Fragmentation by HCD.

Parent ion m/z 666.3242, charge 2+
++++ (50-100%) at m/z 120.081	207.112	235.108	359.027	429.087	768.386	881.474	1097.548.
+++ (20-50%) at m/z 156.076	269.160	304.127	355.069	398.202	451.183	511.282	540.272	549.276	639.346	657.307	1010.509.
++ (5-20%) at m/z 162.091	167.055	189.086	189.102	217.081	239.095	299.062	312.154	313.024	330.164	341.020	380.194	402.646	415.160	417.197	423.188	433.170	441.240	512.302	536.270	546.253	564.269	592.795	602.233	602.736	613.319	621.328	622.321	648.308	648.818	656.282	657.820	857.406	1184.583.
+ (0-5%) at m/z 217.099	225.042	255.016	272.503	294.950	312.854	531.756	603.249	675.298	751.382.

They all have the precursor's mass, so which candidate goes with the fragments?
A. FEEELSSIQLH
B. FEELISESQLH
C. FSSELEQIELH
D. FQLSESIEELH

Choose C, FSSELEQIELH. Matching b and y ions: 4 for A, 4 for B, 16 for C and 5 for D.

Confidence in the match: 99%
Ion assignments:
y6+ 768.39
y9+ 1097.55
b2+ 235.11
a2+ 207.11
y7+ 881.47
F immonium 120.08
y3+ 398.20
y5+ 639.35
y1+ 156.08
y4+ 511.28
y9-H2O++ 540.27
y2+ 269.16
y8+ 1010.51
b4+ 451.18
y9++ 549.28
b3-H2O+ 304.13
b5+ 564.27
b4-H2O+ 433.17
parent-NH3++ 657.82
SE internal 217.08
y10+ 1184.58
y5-NH3+ 622.32
b5-H2O+ 546.25
a5+ 536.27
a4+ 423.19
SEL internal 330.16
SE-CO internal 189.09
y7++ 441.24
y10++ 592.80
y3-H2O+ 380.19
SSEL internal 417.20
SEL-H2O internal 312.15
y5-H2O+ 621.33
b6-H2O+ 675.30
b2-H2O+ 217.10